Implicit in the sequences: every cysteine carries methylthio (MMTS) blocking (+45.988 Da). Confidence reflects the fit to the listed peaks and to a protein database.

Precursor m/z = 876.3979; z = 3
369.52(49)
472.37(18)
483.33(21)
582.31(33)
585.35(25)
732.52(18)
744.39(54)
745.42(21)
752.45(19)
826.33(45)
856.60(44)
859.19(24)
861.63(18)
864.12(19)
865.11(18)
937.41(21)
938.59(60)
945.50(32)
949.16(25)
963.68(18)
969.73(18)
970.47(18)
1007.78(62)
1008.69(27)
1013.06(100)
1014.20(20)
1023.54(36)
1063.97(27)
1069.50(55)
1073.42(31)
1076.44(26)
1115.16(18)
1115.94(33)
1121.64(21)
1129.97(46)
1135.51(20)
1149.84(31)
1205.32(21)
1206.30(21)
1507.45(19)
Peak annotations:
mz,ion
369.52,y3
472.37,b5-H2O
483.33,y4
582.31,y5
585.35,b6-H2O
732.52,y13^2
752.45,b7
938.59,y17^2
945.50,y8
1013.06,y18^2
1023.54,b19^2
1063.97,b20-H2O^2
1069.50,y19^2
1073.42,b20^2
1076.44,y9
1129.97,b21^2
1205.32,y22-H2O^2
Top candidate: SISAMLCPTTLGQTTMDCVVNPPR
Chance of being right: 90%
PTMs: only the fixed ones; Elemental formula: C107H183N29O35S6; Precursor error: -1.4 ppm; Cleavages seen: 9 of 23; Organism: Bemisia tabaci; Observed mass: 2626.172 Da

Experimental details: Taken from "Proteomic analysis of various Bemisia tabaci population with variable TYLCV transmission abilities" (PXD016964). In terms of species, the sample is from Bemisia tabaci. Sample conditions: material: whole adult insects; medium: cotton seedlings. Digest: trypsin. Measured on LTQ Orbitrap Velos. Expect fragment mass errors of up to 0.5 m/z.